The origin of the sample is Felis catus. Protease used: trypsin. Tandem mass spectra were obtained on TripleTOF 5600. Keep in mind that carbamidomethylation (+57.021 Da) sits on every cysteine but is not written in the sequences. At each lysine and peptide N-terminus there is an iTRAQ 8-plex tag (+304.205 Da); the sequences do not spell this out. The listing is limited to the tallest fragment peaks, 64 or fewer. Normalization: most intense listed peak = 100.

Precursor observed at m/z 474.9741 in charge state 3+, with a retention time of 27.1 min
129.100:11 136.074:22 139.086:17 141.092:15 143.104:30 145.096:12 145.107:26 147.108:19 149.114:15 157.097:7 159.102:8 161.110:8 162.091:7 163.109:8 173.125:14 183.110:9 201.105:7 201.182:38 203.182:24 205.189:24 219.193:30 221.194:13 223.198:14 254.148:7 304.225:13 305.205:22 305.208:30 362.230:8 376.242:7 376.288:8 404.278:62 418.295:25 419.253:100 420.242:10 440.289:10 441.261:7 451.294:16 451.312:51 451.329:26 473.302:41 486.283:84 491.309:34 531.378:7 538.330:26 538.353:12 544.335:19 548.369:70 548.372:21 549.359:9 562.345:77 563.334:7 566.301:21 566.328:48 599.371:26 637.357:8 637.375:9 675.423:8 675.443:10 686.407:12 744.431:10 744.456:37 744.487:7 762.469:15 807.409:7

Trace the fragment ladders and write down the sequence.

Precursor (3+) at m/z 474.9741: neutral mass 1421.900 Da.

Start at 1.007 (a proton) and follow the b series from the N-terminus:
b1 404.278: +403.271 = V with the terminal +304.21
b2 491.309: +87.031 = S
b3 562.345: +71.036 = A
b4 675.443: +113.098 = L/I
b5 762.469: +87.026 = S
Last b ion to whole peptide (MH+, less water): 642.43 = an unassigned stretch

That gives VSALS<642.43>; these steps do not settle the rest. L = Leu or Ile.

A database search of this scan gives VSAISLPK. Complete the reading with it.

LPK[iTRAQ8plex] accounts for the 642.43 gap (calc. 642.437).
Peptide mass: 1421.907 Da (calculated).

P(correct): 99%
Ions assigned: 376.29 a1, 404.28 b1, 451.31 y1, 473.30 b2-18, 491.31 b2, 544.34 b3-18, 548.37 y2, 562.35 b3, 675.44 b4, 744.46 b5-18, 762.47 b5